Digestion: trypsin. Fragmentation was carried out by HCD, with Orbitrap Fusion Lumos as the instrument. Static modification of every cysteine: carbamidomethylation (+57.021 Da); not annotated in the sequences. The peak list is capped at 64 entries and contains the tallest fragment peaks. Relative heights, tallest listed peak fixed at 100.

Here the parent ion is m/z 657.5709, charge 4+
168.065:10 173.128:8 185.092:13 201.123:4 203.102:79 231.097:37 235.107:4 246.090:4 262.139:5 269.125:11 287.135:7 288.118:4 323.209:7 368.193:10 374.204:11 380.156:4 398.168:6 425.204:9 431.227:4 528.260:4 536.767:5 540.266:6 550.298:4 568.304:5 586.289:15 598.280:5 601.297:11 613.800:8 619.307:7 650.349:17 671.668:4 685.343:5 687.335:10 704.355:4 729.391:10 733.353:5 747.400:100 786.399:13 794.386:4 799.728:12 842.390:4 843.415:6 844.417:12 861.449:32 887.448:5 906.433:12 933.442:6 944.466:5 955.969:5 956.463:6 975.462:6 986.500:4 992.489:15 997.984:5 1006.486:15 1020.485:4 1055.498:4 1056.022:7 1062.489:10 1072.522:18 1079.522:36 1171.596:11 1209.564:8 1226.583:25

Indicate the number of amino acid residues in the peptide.
Residues: 24.

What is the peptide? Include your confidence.
TEGGATVTVKDDQVFSMNPPKYDK
Probability: 0.99

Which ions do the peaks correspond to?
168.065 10 unassigned
173.128 8 internal-TV-CO
185.092 13 unassigned
201.123 4 internal-TV
203.102 79 a2
231.097 37 b2
235.107 4 internal-FS
246.090 4 internal-MN
262.139 5 y2
269.125 11 unassigned
287.135 7 internal-GGAT
288.118 4 b3
323.209 7 internal-PPK
368.193 10 unassigned
374.204 11 y6^2+
380.156 4 unassigned
398.168 6 b5-H2O
425.204 9 y3
431.227 4 y7^2+
528.260 4 unassigned
536.767 5 unassigned
540.266 6 y9^2+
550.298 4 unassigned
568.304 5 unassigned
586.289 15 unassigned
598.280 5 b7-H2O
601.297 11 internal-PPKYD
613.800 8 y10^2+
619.307 7 unassigned
650.349 17 y5
671.668 4 unassigned
685.343 5 unassigned
687.335 10 unassigned
704.355 4 y18^3+
729.391 10 y6-H2O
733.353 5 unassigned
747.400 100 y6
786.399 13 unassigned
794.386 4 unassigned
799.728 12 y22^3+
842.390 4 y14^2+
843.415 6 unassigned
844.417 12 y7-NH3
861.449 32 y7
887.448 5 unassigned
906.433 12 y15^2+
933.442 6 unassigned
944.466 5 unassigned
955.969 5 y16^2+
956.463 6 y16^2+ isotope
975.462 6 y8-NH3
986.500 4 unassigned
992.489 15 y8
997.984 5 y17-NH3^2+
1006.486 15 y17^2+
1020.485 4 unassigned
1055.498 4 unassigned
1056.022 7 y18^2+
1062.489 10 y9-NH3
1072.522 18 unassigned
1079.522 36 y9
1171.596 11 unassigned
1209.564 8 y10-NH3
1226.583 25 y10

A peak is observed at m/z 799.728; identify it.
Peak at m/z 799.728, assigned y22^3+: the last 22 residues (GGATVTVKDDQVFSMNPPKYDK), charge 3+.

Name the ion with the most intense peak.
m/z 747.400, ion y6, the last 6 residues (PPKYDK), charge 1+.

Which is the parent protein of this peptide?
Myosin-4 (Myh4, Q5SX39), residues 64 to 87.